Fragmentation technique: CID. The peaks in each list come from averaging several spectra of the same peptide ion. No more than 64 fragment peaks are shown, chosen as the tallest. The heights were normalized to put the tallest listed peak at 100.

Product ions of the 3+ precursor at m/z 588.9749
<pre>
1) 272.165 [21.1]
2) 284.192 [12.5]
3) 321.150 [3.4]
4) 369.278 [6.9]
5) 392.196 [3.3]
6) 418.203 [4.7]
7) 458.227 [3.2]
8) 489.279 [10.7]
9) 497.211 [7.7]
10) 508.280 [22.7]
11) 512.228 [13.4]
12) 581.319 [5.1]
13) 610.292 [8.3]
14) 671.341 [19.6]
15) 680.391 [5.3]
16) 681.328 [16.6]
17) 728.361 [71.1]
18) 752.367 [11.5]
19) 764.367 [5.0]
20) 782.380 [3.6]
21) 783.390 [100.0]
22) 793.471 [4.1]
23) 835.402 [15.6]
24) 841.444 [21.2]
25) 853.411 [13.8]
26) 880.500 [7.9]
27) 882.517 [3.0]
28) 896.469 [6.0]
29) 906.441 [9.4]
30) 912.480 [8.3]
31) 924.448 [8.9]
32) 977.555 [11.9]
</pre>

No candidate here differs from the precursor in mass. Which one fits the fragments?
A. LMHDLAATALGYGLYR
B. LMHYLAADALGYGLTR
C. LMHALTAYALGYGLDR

Candidate A: LMHDLAATALGYGLYR.

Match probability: 99%
Labelled peaks: 508.280 -> y4+; 671.341 -> y5+; 728.361 -> y6+; 841.444 -> y7+; 912.480 -> y8+; 497.211 -> b4+; 610.292 -> b5+; 681.328 -> b6+; 752.367 -> b7+; 853.411 -> b8+; 924.448 -> b9+; 321.150 -> y2-NH3+; 835.402 -> b8-H2O+; 418.203 -> b8-H2O++; 906.441 -> b9-H2O+